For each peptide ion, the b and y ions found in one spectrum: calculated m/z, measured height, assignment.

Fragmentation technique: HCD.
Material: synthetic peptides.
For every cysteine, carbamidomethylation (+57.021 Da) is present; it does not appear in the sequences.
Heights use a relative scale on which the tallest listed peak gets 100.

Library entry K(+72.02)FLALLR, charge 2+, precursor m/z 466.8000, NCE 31
<peaks>
175.119, 17.9 (y1)
288.203, 8.4 (y2)
293.208, 0.2 (y5^2+)
348.192, 23.6 (b2)
366.742, 0.1 (y6^2+)
401.287, 12.7 (y3)
461.276, 13.5 (b3)
472.324, 41.7 (y4)
532.313, 2.4 (b4)
585.408, 100.0 (y5)
645.397, 1.1 (b5)
732.477, 47.7 (y6)
758.481, 0.2 (b6)
</peaks>

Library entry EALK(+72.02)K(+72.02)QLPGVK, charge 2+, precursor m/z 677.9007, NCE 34
<peaks>
147.113, 16.0 (y1)
201.087, 19.6 (b2)
246.181, 6.3 (y2)
303.203, 8.1 (y3)
314.171, 3.2 (b3)
400.255, 100.0 (y4)
421.261, 2.2 (y7^2+)
478.277, 1.8 (b7^2+)
513.340, 16.6 (y5)
514.287, 2.9 (b4)
521.319, 13.0 (y8^2+)
577.861, 5.6 (y9^2+)
641.398, 21.0 (y6)
714.403, 1.8 (b5)
841.514, 53.2 (y7)
955.546, 1.6 (b7)
1041.630, 26.0 (y8)
1154.714, 9.1 (y9)
</peaks>

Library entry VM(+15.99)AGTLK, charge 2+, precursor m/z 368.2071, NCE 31
<peaks>
147.113, 29.2 (y1)
247.111, 29.0 (b2)
260.197, 9.2 (y2)
318.148, 3.3 (b3)
318.673, 5.8 (y6^2+)
361.245, 4.7 (y3)
375.170, 2.7 (b4)
418.266, 14.2 (y4)
476.217, 2.7 (b5)
489.303, 100.0 (y5)
589.301, 0.6 (b6)
636.339, 73.8 (y6)
</peaks>

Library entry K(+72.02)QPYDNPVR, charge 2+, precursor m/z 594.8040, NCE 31
<peaks>
175.119, 10.1 (y1)
243.145, 0.8 (y4^2+)
274.187, 2.3 (y2)
329.182, 33.9 (b2)
371.240, 6.4 (y3)
382.190, 0.4 (y6^2+)
426.235, 0.1 (b3)
430.717, 7.2 (y7^2+)
485.283, 14.0 (y4)
589.298, 0.2 (b4)
600.310, 6.7 (y5)
704.325, 0.6 (b5)
763.373, 4.6 (y6)
860.426, 100.0 (y7)
988.485, 2.4 (y8)
1014.489, 0.8 (b8)
</peaks>

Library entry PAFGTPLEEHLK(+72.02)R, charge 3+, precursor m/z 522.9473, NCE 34
<peaks>
169.097, 55.7 (b2)
175.119, 37.6 (y1)
313.193, 8.4 (y4^2+)
316.166, 4.9 (b3)
375.235, 13.4 (y2)
377.714, 2.8 (y5^2+)
442.235, 4.3 (y6^2+)
474.235, 7.7 (b5)
488.319, 21.8 (y3)
498.777, 13.1 (y7^2+)
547.304, 100.0 (y8^2+)
597.828, 10.7 (y9^2+)
625.378, 29.3 (y4)
626.338, 6.3 (y10^2+)
699.872, 7.8 (y11^2+)
735.391, 4.1 (y12^2+)
754.421, 27.1 (y5)
813.414, 7.3 (b8)
883.463, 46.1 (y6)
996.547, 19.7 (y7)
1093.600, 66.8 (y8)
1194.648, 2.1 (y9)
1251.669, 8.1 (y10)
</peaks>

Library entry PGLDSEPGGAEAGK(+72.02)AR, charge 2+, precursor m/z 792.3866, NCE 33
<peaks>
155.081, 9.5 (b2)
175.119, 34.5 (y1)
246.156, 2.1 (y2)
268.166, 9.7 (b3)
383.193, 24.3 (b4)
493.257, 6.3 (y10^2+)
503.294, 3.5 (y4)
574.331, 7.1 (y5)
599.267, 9.5 (b6)
703.373, 2.5 (y6)
705.331, 5.5 (b15^2+)
831.432, 4.1 (y8)
888.453, 5.2 (y9)
985.506, 100.0 (y10)
1114.549, 8.0 (y11)
1201.581, 13.7 (y12)
1316.608, 10.6 (y13)
</peaks>

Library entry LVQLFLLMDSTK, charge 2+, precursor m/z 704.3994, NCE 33
<peaks>
147.113, 12.7 (y1)
213.160, 13.9 (b2)
335.193, 1.7 (y3)
341.218, 93.7 (b3)
454.302, 5.3 (b4)
534.294, 3.7 (y9^2+)
647.857, 3.5 (y11^2+)
954.496, 100.0 (y8)
1067.581, 57.8 (y9)
1261.686, 1.7 (b11)
1294.708, 5.8 (y11)
</peaks>